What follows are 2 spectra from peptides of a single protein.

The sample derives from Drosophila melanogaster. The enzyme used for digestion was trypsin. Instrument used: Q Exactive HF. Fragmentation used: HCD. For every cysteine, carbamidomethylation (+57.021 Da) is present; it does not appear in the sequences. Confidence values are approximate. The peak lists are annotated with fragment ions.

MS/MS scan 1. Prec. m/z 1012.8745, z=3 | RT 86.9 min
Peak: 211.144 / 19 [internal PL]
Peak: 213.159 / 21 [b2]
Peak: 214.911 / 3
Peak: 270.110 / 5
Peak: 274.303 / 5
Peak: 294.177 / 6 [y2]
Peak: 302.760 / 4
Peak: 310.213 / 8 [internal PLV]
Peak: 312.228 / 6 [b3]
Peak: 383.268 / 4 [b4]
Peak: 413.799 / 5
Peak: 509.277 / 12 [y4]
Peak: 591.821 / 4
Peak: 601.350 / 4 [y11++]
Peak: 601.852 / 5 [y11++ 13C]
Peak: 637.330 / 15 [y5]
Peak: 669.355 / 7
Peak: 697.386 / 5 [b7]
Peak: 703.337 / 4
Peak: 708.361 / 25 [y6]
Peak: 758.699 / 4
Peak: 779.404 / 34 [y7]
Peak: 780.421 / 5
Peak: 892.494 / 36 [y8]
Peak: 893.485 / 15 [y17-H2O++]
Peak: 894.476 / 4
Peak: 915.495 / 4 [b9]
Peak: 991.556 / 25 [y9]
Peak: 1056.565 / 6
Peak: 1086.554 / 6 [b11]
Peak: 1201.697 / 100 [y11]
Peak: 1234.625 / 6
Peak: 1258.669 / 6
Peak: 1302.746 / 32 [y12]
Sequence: VLVAENAAFNGFTAESLTPLVLAAQSQFK (prob. 0.99)

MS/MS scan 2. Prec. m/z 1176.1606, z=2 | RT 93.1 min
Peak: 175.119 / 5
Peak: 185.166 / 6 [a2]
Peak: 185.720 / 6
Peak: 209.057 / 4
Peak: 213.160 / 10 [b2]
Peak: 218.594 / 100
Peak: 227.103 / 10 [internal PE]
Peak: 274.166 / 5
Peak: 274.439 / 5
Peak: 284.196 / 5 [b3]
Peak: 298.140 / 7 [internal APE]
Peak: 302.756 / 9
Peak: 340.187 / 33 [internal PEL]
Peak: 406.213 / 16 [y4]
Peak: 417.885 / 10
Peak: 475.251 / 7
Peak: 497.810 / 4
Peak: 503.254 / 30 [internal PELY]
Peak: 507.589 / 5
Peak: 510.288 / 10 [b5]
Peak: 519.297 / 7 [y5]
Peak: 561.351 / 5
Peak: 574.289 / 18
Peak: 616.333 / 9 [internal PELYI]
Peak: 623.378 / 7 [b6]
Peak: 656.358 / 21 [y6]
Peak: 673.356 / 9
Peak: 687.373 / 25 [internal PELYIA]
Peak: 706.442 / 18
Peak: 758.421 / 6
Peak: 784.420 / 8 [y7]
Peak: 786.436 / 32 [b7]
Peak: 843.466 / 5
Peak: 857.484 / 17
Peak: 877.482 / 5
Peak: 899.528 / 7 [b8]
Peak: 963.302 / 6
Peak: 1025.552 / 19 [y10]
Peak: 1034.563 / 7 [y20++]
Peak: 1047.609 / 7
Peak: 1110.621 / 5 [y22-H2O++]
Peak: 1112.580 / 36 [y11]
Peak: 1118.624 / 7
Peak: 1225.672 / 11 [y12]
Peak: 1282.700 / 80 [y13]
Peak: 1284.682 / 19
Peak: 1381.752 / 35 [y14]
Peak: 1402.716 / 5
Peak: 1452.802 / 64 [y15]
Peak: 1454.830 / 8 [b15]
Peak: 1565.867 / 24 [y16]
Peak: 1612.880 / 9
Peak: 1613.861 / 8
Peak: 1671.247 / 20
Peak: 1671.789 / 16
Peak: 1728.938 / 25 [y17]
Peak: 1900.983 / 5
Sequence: IVAPELYIAVGISGAIQHLAGMK (prob. 0.99)

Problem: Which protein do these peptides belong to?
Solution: LD07532p (wal, Q7KLW5).

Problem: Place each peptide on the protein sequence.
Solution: VLVAENAAFNGFTAESLTPLVLAAQSQFK (85-113), IVAPELYIAVGISGAIQHLAGMK (279-301).

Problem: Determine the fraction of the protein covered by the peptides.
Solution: 52 of its 340 residues (15%).